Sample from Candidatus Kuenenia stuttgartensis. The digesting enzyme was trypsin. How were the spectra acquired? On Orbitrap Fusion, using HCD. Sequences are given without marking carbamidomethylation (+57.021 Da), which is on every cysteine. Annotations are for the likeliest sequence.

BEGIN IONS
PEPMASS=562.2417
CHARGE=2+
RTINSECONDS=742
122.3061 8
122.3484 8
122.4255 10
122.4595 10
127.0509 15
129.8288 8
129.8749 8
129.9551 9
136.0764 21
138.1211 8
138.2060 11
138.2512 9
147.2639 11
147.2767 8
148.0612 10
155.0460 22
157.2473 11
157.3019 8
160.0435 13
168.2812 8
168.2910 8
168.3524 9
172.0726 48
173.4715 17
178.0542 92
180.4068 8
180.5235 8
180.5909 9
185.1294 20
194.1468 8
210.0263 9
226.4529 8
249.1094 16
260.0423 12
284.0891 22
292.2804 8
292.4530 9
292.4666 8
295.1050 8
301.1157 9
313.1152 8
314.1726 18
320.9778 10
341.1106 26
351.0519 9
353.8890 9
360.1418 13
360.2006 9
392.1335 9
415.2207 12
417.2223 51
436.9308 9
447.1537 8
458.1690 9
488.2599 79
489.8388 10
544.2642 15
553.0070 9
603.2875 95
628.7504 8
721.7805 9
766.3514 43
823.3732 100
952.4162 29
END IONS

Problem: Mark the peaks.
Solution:
m/z 136.0764: immonium Y
m/z 155.0460: b2-NH3
m/z 172.0726: b2
m/z 284.0891: b3-NH3
m/z 301.1157: b3
m/z 341.1106: b4-NH3
m/z 360.2006: y3
m/z 417.2223: y4
m/z 488.2599: y5
m/z 603.2875: y6
m/z 766.3514: y7
m/z 823.3732: y8
m/z 952.4162: y9

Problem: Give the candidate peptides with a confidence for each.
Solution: GNEGYDAGANR
Reliability: confident

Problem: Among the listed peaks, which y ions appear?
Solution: y3, y4, y5, y6, y7, y8 and y9.